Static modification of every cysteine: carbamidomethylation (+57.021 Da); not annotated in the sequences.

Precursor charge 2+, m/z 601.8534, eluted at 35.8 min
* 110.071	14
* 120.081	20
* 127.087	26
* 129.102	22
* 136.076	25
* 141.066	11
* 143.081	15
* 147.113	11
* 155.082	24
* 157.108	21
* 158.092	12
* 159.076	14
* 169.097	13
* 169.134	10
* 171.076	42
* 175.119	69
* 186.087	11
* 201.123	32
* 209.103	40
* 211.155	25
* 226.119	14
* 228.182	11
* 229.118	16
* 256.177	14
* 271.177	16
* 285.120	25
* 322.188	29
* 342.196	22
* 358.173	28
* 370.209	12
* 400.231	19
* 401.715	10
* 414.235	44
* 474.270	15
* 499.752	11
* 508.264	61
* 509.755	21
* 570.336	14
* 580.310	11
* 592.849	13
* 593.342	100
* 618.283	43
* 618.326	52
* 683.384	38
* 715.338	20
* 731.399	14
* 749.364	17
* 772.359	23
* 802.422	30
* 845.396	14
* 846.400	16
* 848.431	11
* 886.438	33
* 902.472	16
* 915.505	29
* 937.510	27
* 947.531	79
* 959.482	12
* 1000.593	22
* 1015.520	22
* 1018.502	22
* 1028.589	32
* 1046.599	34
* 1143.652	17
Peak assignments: 175.119 y1 +R; 947.531 y8; 474.270 y8^2; 1046.599 y9 +V; 256.177 b2 +RV; 802.422 b7; 401.715 b7^2; 915.505 b8 +L; 1028.589 b9 +L; 157.108 y1-18; 158.092 y1-17; 271.177 y2-17; 228.182 a2; 1000.593 a9; 592.849 p-18^2; 593.342 p-17^2; 136.076 Imm-Y
Peptide candidates:
1. RVPSYQALLR (99%)
Molecular formula: C54H91N17O14
Precursor mass error: -0.7 ppm
Share of listed intensity explained: 33%
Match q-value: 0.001
Taxon: Homo sapiens
Precursor neutral mass: 1201.692 Da
Termini: one end was not made by the enzyme

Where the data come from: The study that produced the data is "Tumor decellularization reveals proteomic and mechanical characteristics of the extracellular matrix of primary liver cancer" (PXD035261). The sample material stems from Homo sapiens. Digestion protease: trypsin. The peptide ions were fragmented by HCD; the mass spectrometer was Orbitrap Fusion Lumos.